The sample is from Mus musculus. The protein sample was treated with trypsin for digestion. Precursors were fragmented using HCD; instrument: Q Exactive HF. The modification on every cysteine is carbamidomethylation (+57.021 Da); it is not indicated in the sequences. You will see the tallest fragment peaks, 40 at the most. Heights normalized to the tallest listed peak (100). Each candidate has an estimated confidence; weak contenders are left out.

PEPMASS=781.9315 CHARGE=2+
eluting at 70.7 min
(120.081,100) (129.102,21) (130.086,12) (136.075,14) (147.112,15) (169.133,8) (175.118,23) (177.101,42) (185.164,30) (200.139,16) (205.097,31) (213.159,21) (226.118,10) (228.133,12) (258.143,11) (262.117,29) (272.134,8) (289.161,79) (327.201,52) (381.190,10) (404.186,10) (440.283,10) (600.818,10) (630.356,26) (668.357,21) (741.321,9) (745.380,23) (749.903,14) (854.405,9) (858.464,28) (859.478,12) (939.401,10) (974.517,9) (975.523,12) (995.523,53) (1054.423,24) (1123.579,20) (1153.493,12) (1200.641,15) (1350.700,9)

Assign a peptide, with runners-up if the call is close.
LVNLQHLDLLN(deam)NR
How sure: 99%

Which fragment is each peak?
[(175.118, "y1"), (289.161, "y2"), (404.186, "y3"), (630.356, "y5"), (745.380, "y6"), (858.464, "y7"), (995.523, "y8"), (1123.579, "y9"), (1350.700, "y11"), (213.159, "b2"), (327.201, "b3"), (440.283, "b4"), (272.134, "y2-NH3"), (185.164, "a2"), (200.139, "internal-NL-CO"), (228.133, "internal-NL")]

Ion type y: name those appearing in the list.
y1, y2, y3, y5, y6, y7, y8, y9 and y11.